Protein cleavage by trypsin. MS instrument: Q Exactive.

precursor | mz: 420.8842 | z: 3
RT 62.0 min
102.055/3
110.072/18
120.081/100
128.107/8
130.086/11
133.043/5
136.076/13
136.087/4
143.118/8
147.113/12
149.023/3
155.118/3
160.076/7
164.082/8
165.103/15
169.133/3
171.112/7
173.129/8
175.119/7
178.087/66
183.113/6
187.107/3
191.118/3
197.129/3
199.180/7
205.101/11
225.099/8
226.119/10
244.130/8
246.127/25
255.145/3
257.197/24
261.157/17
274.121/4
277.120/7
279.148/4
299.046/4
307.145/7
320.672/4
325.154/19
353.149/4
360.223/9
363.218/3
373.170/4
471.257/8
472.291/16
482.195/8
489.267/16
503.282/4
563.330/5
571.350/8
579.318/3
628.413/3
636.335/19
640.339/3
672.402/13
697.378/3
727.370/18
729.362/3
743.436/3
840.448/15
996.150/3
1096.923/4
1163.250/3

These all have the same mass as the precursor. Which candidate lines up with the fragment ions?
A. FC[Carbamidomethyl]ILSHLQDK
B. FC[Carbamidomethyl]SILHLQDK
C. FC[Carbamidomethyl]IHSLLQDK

A fits best.

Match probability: 0.98
Fragment annotation:
110.072,H immonium
120.081,F immonium
130.086,y1-NH3+
133.043,C(cam) immonium
147.113,y1+
244.130,y2-H2O+
320.672,y5++
373.170,y3-NH3+
503.282,y4+
640.339,y5+
727.370,y6+
840.448,y7+